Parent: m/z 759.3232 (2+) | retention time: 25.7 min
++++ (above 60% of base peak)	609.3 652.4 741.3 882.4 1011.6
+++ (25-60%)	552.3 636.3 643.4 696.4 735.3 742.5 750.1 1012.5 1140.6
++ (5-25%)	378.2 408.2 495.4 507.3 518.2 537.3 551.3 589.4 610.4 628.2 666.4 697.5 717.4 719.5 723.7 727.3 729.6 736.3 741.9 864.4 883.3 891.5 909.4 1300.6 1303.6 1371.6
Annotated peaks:
495.4,y5
552.3,y6
609.3,y7
696.4,y8
882.4,y10
1011.6,y11
1140.6,y12
1303.6,y13
652.4,y13²⁺
378.2,b3
507.3,b4
636.3,b5
909.4,b8
1300.6,b13
1371.6,b14
735.3,y9-H2O
864.4,y10-H2O
643.4,y13-H2O²⁺
610.4,y7 isotope
697.5,y8 isotope
736.3,y9-H2O isotope
883.3,y10 isotope
1012.5,y11 isotope
Peptide call: VDYEEEGSGGGGYAK
Match probability: 99%
Alternatives: nothing close
Modifications: none | Elemental formula: C64H92N16O27 | Theoretical neutral mass: 1516.6318 Da | Bonds covered: 10 of 14 | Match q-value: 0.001 | Residues whose order the peaks leave open: V1-D2, E6-G7, G11-Y13

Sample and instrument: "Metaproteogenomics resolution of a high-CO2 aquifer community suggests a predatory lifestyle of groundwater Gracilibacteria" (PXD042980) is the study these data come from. Metaproteogenomics of a high-CO2 cold-water geyser groundwater community enriched in Gracilibacteria, sampled over a 12-day time series. Groundwater was sequentially filtered onto 0.2-µm and 0.1-µm filters; metaproteomes were measured for a time series of 0.2-µm filters, pooled size fractions and a bulk 0.1-µm filter to infer Gracilibacteria lifestyle from expressed proteins. Filter protein extraction (SDS, sonication, TCA precipitation), SDS-PAGE with ten gel slices per lane, in-gel trypsin digestion; C18 nanoLC (82 min gradient) on LTQ Orbitrap Elite, CID top 20 DDA. Conditions of this sample: organism: groundwater microbial community; material: filtered groundwater biomass; setting: high-CO2 cold-water geyser groundwater; extract: SDS protein extract, in-gel tryptic digest. Cleaved with trypsin. Acquisition details: instrument LTQ Orbitrap Elite, fragmentation CID. The fragment scans are low resolution (about ±0.5 m/z).